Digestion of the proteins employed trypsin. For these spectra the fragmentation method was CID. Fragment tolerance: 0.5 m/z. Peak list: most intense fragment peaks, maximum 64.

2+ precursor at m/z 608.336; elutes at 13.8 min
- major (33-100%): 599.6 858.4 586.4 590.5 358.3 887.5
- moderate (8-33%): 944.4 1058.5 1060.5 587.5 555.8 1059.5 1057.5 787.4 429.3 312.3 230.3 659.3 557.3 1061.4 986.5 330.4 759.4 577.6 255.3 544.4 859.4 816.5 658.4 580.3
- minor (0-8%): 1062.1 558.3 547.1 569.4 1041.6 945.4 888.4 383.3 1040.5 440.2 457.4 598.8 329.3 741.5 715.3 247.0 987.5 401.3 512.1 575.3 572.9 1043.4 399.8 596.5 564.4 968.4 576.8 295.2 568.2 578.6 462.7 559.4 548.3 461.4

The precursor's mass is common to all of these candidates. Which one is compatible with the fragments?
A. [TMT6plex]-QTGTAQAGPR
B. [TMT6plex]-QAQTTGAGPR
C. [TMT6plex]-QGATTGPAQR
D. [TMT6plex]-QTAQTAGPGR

The answer is B.

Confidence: 0.99
Ion assignments:
330.4	y7++
358.3	b1+
401.3	a2+
429.3	b2+
440.2	y5-NH3+
457.4	y5+
557.3	b3+
599.6	precursor-H2O++
658.4	b4+
659.3	y7+
741.5	b5-H2O+
759.4	b5+
787.4	y8+
816.5	b6+
858.4	y9+
859.4	y9+ M+1
887.5	b7+
888.4	b7+ M+1
944.4	b8+
945.4	b8+ M+1
1041.6	b9+